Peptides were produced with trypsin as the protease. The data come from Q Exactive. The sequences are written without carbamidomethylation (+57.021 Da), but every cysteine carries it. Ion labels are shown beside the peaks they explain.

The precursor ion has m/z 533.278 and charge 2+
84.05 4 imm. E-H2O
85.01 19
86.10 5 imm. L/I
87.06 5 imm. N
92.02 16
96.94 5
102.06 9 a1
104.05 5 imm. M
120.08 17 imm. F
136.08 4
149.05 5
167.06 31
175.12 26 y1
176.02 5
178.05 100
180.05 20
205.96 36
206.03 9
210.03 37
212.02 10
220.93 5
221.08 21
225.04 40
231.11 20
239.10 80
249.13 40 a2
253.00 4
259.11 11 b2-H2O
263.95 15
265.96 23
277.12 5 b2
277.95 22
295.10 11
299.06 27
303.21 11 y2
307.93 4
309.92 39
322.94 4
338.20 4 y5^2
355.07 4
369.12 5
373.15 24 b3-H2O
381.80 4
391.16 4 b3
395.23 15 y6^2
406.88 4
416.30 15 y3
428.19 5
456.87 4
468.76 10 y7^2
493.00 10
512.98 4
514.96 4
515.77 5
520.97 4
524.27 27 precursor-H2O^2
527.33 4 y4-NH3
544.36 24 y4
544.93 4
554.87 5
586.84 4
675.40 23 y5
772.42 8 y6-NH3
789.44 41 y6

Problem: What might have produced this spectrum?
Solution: EFNMQLKR [very high, 99%]

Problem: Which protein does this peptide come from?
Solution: Uncharacterized protein (Tc00.1047053510357.80, Q4DBV6, Trypanosoma cruzi), residues 91 to 98; number of other genes with the same peptide: 1.

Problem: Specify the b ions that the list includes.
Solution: b2 and b3.